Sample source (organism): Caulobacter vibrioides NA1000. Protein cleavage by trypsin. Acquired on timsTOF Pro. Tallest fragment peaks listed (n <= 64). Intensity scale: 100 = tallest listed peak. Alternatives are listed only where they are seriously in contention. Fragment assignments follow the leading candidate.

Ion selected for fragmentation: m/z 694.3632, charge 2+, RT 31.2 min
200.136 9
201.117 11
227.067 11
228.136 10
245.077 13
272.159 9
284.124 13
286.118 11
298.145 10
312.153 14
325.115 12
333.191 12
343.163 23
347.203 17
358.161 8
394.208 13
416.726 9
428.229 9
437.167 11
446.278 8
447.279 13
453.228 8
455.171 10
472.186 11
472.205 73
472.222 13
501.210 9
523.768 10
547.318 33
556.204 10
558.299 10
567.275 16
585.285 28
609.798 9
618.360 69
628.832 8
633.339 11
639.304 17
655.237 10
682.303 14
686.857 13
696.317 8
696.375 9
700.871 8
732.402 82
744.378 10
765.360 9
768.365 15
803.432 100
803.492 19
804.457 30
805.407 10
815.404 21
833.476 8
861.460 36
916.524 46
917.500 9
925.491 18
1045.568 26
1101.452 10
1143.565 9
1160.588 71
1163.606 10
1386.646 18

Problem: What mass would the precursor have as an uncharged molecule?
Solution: Take the m/z, subtract 1.00728, multiply what remains by 2, and you get 1386.712 Da.

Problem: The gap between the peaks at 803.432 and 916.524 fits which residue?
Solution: The separation is 113.092, consistent with leucine or isoleucine (L/I) at residue mass 113.084.

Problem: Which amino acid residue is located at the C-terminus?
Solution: R, that is, arginine.

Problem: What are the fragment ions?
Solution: 347.20 [y3 +ATR]; 446.28 [y4 +V]; 547.32 [y5 +T]; 618.36 [y6 +A]; 732.40 [y7 +N]; 803.43 [y8 +A]; 916.52 [y9 +I]; 1045.57 [y10 +E]; 1160.59 [y11 +D]; 228.14 [b2 +NI]; 343.16 [b3 +D]; 472.21 [b4 +E]; 585.29 [b5 +I]; 1143.57 [y11-NH3]; 628.83 [y12-NH3^2]; 455.17 [b4-NH3]; 567.28 [b5-H2O]; 639.30 [b6-NH3]; 200.14 [a2]; 227.07 [int(DE-H2O)]; 245.08 [int(DE)]; 272.16 [int(ATV)]; 358.16 [int(IDE)]

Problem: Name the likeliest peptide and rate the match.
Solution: NIDEIANATVATR (0.99)

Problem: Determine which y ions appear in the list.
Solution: y3, y4, y5, y6, y7, y8, y9, y10 and y11.

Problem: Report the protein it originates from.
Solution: AcrB-family cation/multidrug efflux pump (CCNA_02809, A0A0H3CBK5), residues 270 to 282.